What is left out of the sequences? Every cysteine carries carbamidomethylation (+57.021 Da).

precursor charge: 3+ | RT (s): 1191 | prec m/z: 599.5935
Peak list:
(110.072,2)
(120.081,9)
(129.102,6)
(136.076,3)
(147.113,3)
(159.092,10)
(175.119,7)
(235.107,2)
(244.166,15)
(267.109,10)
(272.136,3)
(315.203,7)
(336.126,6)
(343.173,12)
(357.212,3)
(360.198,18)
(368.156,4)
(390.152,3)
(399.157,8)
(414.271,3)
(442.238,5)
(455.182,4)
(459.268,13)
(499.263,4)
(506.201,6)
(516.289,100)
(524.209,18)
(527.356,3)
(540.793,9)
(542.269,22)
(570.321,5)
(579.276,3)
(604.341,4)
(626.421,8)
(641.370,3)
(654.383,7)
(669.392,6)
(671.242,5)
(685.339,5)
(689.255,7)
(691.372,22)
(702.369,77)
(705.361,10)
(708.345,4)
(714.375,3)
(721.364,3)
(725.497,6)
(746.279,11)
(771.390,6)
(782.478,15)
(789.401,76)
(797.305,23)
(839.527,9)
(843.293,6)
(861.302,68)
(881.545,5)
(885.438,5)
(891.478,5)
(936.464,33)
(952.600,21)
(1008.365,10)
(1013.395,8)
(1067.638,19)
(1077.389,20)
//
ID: HETSSM[Oxidation]GDFSWGVANR
Confidence: confident
Alternatives: -
Mods: oxidation on M6
Calculated monoisotopic mass: 1795.7584 Da
Share of listed intensity explained: 68%
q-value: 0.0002
Order not fixed by the main ion series: H1-E2, S4-M6, A14-N15
Peak assignments: immonium H 110.072; immonium F 120.081; immonium W 159.092; y1 175.119; internal FS 235.107; b2 267.109; y2-NH3 272.136; b6-H2O²⁺ 336.126; y3-NH3 343.173; y3 360.198; b3 368.156; y4-NH3 442.238; y4 459.268; y5-NH3 499.263; y5 516.289; b5-H2O 524.209; b6-H2O 671.242; y6-NH3 685.339; b6 689.255; y6 702.369; b7 746.279; y7-H2O 771.390; y7 789.401; b8-CH4SO 797.305; b8-H2O 843.293; b8 861.302; y8 936.464; b9 1008.365; b10-H2O 1077.389
Another precursor seems to contribute: KDINVVLVAPK (2+, m/z 598.37): y1 147.113; y2 244.166; y3 315.203; b3 357.212; y4 414.271; y5 527.356; b5 570.321; y6 626.421; b6 669.392; y7 725.497; b7 782.478; b8 881.545

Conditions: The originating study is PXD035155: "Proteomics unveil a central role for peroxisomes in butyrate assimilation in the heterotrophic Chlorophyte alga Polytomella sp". organism=Polytomella sp. SAG 198.80. Sample details: strain: SAG 198.80; material: cells; medium: HBP medium with butyrate (1 gC/L); time: exponential growth phase. Enzyme used for proteolysis: trypsin. The instrument was Q Exactive HF.